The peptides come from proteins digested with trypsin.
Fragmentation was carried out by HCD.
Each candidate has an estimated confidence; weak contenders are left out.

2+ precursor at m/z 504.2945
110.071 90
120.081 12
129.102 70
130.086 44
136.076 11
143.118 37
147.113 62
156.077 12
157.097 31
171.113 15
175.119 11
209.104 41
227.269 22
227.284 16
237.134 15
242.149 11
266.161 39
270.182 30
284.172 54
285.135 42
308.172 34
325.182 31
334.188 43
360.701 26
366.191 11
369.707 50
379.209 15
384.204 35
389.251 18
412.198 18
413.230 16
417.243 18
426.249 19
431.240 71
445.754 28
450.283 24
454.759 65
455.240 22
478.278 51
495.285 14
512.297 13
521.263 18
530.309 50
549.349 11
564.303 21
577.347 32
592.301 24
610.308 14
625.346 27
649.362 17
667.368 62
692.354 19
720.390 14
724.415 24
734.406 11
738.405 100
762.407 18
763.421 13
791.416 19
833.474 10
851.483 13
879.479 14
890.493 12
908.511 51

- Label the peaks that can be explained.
  738.405 is y6; 110.071 is imm(H); 431.240 is y3; 129.102 is a2; 454.759 is y8++; 147.113 is y1; 667.368 is y5; 284.172 is y2; 478.278 is b5; 908.511 is y8; 369.707 is y6++; 530.309 is y4; 130.086 is y1-NH3; 334.188 is y5++; 285.135 is internal FH; 209.104 is internal AH; 266.161 is y2-H2O; 143.118 is internal GI-CO; 384.204 is internal HVF; 308.172 is internal AHV; 577.347 is b6; 157.097 is b2; 270.182 is b3; 724.415 is b7; 450.283 is a5; 455.240 is internal AHVF; 426.249 is y7++; 521.263 is internal HVFH; 413.230 is y3-H2O; 379.209 is internal GIAH; 171.113 is internal GI; 237.134 is internal HV; 495.285 is parent-H2O++; 512.297 is y4-H2O; 851.483 is y7; 120.081 is imm(F); 549.349 is a6; 242.149 is internal GIA

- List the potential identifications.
  VGIAHVFHK 99%

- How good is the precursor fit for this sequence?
  Theoretical m/z = 504.2929, thus error = +3.2 ppm.

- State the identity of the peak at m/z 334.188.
  mz=334.188; ion=y5++; description=the last 5 residues (HVFHK), charge 2+

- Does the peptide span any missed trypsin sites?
  It has none.